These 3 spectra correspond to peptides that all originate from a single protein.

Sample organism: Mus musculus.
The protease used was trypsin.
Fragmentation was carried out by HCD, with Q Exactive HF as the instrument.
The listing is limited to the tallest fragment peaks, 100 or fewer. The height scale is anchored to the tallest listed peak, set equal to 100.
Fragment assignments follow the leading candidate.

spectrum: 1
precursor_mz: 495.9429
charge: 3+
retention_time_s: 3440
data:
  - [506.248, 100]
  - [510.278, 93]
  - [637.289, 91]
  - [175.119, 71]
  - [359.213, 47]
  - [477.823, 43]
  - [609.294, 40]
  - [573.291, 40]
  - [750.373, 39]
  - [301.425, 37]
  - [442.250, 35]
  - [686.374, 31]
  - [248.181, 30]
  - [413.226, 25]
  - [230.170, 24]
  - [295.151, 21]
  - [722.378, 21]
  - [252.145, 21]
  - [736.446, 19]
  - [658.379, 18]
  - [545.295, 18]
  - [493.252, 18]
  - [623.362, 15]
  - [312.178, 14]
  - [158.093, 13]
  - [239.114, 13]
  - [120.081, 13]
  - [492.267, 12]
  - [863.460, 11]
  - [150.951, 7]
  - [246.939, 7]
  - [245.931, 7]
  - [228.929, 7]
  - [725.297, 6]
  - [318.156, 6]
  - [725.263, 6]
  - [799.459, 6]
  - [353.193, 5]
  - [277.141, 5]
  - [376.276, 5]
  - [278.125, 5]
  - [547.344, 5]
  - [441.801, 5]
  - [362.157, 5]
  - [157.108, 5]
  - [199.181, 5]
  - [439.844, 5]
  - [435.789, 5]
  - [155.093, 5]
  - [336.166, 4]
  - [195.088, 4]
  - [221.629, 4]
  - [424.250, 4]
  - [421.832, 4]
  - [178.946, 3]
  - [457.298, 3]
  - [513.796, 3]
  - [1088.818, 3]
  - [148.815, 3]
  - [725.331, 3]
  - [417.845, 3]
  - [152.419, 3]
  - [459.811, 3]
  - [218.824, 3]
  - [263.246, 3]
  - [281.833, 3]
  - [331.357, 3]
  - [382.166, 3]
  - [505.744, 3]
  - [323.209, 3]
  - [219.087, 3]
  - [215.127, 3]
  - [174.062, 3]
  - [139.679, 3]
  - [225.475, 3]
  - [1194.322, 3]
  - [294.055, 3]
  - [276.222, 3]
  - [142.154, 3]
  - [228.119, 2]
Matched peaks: 506.248 [b(2)], 510.278 [y(4)], 637.289 [b(3)], 175.119 [y(1)], 359.213 [b(1)], 609.294 [a(3)], 573.291 [b(3)-CH4SO], 750.373 [b(4)], 442.250 [b(2)-CH4SO], 686.374 [b(4)-CH4SO], 413.226 [y(3)], 230.170 [cleaved tag], 295.151 [y(2)-NH3], 722.378 [a(4)], 736.446 [y(6)], 493.252 [y(4)-NH3], 623.362 [y(5)], 312.178 [y(2)], 158.093 [y(1)-NH3], 239.114 [internal TH], 492.267 [y(4)-H2O], 863.460 [b(5)], 318.156 [internal PTH-H2O], 799.459 [b(5)-CH4SO], 157.108 [y(1)-H2O], 336.166 [internal PTH]
Candidates:
* [+229.1629]-EM[+15.9949]MLLLPTHR - 99%

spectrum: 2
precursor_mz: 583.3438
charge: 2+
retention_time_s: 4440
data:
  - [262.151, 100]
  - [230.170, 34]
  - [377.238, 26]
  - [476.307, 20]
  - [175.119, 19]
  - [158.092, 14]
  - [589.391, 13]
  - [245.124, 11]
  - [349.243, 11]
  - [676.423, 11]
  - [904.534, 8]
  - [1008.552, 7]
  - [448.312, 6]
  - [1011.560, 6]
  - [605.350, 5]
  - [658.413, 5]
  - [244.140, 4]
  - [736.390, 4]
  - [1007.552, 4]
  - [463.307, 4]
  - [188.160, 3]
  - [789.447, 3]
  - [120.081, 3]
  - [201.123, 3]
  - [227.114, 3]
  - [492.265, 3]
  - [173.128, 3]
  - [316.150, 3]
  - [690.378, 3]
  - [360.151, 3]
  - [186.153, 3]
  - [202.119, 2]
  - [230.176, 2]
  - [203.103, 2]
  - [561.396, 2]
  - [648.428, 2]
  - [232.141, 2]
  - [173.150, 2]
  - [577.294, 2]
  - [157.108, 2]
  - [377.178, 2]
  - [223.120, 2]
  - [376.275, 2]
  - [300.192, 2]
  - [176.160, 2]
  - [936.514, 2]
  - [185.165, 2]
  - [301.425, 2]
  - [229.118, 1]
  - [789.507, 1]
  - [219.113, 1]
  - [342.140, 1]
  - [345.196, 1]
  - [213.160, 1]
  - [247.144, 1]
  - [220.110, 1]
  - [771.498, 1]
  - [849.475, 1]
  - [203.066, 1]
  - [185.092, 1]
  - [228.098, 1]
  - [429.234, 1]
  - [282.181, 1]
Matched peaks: 262.151 [y(2)], 230.170 [cleaved tag], 377.238 [b(1)], 476.307 [b(2)], 175.119 [y(1)], 158.092 [y(1)-NH3], 589.391 [b(3)], 245.124 [y(2)-NH3], 349.243 [a(1)], 676.423 [b(4)], 904.534 [b(6)], 448.312 [a(2)], 658.413 [b(4)-H2O], 244.140 [y(2)-H2O], 789.447 [y(7)], 120.081 [immonium F], 201.123 [internal LS], 173.128 [internal LS-CO], 316.150 [internal SLD], 690.378 [y(6)], 360.151 [y(3)-NH3], 561.396 [a(3)], 648.428 [a(4)], 577.294 [y(5)], 157.108 [y(1)-H2O], 377.178 [y(3)], 300.192 [internal VLS], 185.165 [internal VL-CO], 229.118 [internal LD], 789.507 [b(5)], 213.160 [internal VL], 771.498 [b(5)-H2O], 203.066 [internal DS], 429.234 [internal LSLD], 282.181 [internal VLS-H2O]
Candidates:
* [+229.1629]-FVLSLDSR - 99%

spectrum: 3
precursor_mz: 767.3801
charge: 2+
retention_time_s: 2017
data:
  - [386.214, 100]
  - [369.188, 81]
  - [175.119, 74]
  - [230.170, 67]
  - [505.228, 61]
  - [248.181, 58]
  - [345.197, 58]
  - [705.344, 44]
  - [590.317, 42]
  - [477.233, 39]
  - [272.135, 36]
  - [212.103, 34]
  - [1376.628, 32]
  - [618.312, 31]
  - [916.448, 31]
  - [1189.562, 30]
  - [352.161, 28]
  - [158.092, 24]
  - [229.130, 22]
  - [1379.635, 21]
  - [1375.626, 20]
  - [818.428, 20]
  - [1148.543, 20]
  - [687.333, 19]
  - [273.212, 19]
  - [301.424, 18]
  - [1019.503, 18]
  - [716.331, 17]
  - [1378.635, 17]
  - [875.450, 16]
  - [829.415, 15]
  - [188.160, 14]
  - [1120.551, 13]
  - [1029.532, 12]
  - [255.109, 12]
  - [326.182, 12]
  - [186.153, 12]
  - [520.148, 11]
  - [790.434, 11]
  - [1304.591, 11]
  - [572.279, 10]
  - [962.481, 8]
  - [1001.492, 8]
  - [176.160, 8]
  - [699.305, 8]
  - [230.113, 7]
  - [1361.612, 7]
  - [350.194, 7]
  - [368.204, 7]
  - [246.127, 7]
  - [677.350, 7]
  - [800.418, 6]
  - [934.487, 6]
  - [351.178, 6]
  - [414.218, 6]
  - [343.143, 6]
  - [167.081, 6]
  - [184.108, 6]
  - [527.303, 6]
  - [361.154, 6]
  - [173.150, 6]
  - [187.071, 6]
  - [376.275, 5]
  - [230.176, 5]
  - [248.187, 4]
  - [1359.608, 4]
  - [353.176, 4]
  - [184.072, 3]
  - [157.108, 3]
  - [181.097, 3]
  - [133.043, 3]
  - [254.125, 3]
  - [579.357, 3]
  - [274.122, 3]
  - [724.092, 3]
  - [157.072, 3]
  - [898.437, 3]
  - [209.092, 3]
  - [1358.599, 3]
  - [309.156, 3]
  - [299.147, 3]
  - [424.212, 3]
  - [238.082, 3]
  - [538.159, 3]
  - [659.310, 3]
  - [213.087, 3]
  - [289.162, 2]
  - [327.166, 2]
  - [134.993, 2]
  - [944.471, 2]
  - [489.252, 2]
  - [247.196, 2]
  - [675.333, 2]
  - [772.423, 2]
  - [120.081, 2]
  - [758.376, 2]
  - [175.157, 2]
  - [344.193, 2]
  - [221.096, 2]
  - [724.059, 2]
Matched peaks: 386.214 [y(3)], 369.188 [y(3)-NH3], 175.119 [y(1)], 230.170 [cleaved tag], 505.228 [b(2)], 345.197 [b(1)], 705.344 [b(4)], 590.317 [a(3)], 477.233 [a(2)], 272.135 [y(2)-NH3], 212.103 [internal PN], 618.312 [b(3)], 916.448 [y(9)], 1189.562 [y(11)], 158.092 [y(1)-NH3], 818.428 [b(5)], 1148.543 [b(9)], 687.333 [b(4)-H2O], 1019.503 [b(8)], 716.331 [y(7)], 875.450 [b(6)], 829.415 [y(8)], 1120.551 [a(9)], 1029.532 [y(10)], 790.434 [a(5)], 572.279 [y(5)], 962.481 [b(7)], 1001.492 [b(8)-H2O], 699.305 [y(7)-NH3], 368.204 [y(3)-H2O], 246.127 [internal C[+57.0215]I-CO], 677.350 [a(4)], 800.418 [b(5)-H2O], 934.487 [a(7)], 343.143 [internal C[+57.0215]IS-H2O], 184.108 [internal PN-CO], 361.154 [internal C[+57.0215]IS], 187.071 [internal GE], 157.108 [y(1)-H2O], 133.043 [immonium C(cam)], 274.122 [internal C[+57.0215]I], 898.437 [y(9)-H2O], 659.310 [y(6)], 289.162 [y(2)], 944.471 [b(7)-H2O], 758.376 [p-H2O²⁺]
Candidates:
* [+229.1629]-DC[+57.0215]ISLGSGEPNR - 99%

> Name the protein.
Dedicator of cytokinesis protein 3 (Dock3, Q8CIQ7).